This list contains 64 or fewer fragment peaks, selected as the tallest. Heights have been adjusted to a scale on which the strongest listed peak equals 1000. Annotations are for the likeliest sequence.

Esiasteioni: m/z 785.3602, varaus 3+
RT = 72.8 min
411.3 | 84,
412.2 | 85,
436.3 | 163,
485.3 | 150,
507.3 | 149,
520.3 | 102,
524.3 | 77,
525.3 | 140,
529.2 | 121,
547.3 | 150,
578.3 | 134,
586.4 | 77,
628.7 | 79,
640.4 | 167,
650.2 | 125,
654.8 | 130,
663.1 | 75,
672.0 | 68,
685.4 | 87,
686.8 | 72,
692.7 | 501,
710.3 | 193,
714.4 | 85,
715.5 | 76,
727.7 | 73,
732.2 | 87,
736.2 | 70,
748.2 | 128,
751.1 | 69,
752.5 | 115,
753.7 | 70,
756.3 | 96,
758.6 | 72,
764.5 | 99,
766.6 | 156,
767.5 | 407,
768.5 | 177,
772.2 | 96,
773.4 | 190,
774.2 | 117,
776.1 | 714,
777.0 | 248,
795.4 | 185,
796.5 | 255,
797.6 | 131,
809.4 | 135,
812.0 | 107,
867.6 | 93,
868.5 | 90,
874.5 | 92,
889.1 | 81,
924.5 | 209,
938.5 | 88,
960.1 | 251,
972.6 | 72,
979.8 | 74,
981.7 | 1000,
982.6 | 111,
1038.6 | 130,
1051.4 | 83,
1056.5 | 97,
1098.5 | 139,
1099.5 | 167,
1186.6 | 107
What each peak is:
| m/z | ion |
|---|---|
| 436.3 | y4 |
| 507.3 | y5 |
| 578.3 | y6 |
| 628.7 | b11++ |
| 692.7 | y19+++ |
| 732.2 | b6 |
| 748.2 | y14++ |
| 752.5 | y7 |
| 753.7 | y7 M+1 |
| 764.5 | b13-H2O++ |
| 773.4 | b13++ |
| 809.4 | y8 |
| 812.0 | y15++ |
| 889.1 | b15++ |
| 938.5 | y9 |
| 960.1 | b17++ |
| 972.6 | y18-H2O++ |
| 981.7 | y18++ |
| 1038.6 | y19++ or b9-H2O |
| 1056.5 | b9 |
| 1098.5 | y10 |
Candidates: {"DYNPNQKPVSLC[Carbamidomethyl]EGC[Propionamide]AAGGFR": "90%"}
Mods: carbamidomethylation on C12 and propionamide on C15 | Mass error: +0.3 ppm | Matched intensity: 39% | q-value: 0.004 | Order not fixed by the main ion series: D1-Y2, P4-Q6, P8-V9, S10-L11, G18-R21

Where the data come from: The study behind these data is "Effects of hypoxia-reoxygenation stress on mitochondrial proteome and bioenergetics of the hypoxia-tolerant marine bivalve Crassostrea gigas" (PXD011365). In terms of species, the sample is from Magallana gigas. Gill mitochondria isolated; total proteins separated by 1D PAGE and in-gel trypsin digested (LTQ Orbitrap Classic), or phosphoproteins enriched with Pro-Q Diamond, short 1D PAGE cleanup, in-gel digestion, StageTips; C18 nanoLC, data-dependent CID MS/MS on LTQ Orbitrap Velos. The sample: material: gill mitochondria; extract: phosphoprotein-enriched mitochondrial proteins. Digestion enzyme: trypsin. The data were collected using CID fragmentation. Fragment masses are of low resolution, good to about 0.5 m/z.